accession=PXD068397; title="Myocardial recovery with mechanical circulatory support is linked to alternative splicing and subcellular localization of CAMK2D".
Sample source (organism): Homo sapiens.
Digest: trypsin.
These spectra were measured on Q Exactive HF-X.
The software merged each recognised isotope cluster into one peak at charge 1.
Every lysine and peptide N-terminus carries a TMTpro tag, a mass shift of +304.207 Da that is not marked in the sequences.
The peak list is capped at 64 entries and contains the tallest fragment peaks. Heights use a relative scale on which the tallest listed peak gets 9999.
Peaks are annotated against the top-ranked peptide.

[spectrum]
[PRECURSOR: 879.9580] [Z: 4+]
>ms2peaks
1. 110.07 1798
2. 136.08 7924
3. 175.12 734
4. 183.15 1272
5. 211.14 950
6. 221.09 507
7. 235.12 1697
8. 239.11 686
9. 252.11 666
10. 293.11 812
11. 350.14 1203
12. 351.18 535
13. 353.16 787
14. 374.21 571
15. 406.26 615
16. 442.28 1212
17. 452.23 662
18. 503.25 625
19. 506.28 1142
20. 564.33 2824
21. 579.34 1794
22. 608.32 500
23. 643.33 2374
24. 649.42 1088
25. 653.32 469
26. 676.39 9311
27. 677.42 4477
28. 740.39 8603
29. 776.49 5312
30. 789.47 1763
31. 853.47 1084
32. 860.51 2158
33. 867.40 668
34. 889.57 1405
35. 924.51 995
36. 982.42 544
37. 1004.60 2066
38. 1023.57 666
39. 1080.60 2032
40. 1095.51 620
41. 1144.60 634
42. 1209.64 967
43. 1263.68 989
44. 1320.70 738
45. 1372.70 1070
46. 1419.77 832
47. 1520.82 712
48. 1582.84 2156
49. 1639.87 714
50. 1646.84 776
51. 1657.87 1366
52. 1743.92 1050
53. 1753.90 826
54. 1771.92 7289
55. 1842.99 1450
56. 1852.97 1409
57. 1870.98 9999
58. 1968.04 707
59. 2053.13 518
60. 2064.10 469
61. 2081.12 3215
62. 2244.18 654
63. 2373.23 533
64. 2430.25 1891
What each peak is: {"y1": 175.12, "y4": 506.28, "y5": 643.33, "y6": 740.39, "y7": 853.47, "y8": 924.51, "y10": 1144.60, "y14": 1646.84, "b1": 406.26, "b3": 564.33, "b4": 677.42, "b5": 776.49, "b6": 889.57, "b7": 1004.60, "b10": 1263.68, "b11": 1320.70, "b12": 1419.77, "b13": 1520.82, "b14": 1657.87, "b15": 1771.92, "b16": 1870.98, "b17": 1968.04, "b18": 2081.12, "b19": 2244.18, "b20": 2373.23, "b21": 2430.25, "y4-CH4SO": 442.28, "y5-CH4SO": 579.34, "y6-CH4SO": 676.39, "y7-CH4SO": 789.47, "y8-CH4SO": 860.51, "y9-CH4SO": 1023.57, "y10-CH4SO": 1080.60, "y11-CH4SO": 1209.64, "y12-CH4SO": 1372.70, "y14-CH4SO": 1582.84, "b14-H2O": 1639.87, "b15-H2O": 1753.90, "b16-H2O": 1852.97, "b18-NH3": 2064.10, "a4": 649.42, "a15": 1743.92, "a16": 1842.99, "a18": 2053.13, "internal-PI-CO": 183.15, "internal-PI": 211.14, "internal-GY": 221.09, "internal-PH": 235.12, "internal-TH": 239.11, "internal-HN": 252.11, "internal-YE": 293.11, "internal-YEG": 350.14, "internal-HNV": 351.18, "internal-THN": 353.16, "internal-PIY": 374.21, "internal-VTHN": 452.23, "internal-PIYE": 503.25, "H immonium": 110.07, "Y immonium": 136.08}
Shortlist:
1. TTGIVLDSGDGVTHNVPIYEGYALPHAIM(+15.99)R: 99%
Modified residues: oxidation on M29
Elemental formula: C150[13C]7H247N39[15N]2O48S
Monoisotopic mass: 3515.8043 Da
Precursor error: -0.4 ppm
Share of listed intensity explained: 98%
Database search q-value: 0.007
Observed mass: 3515.803 Da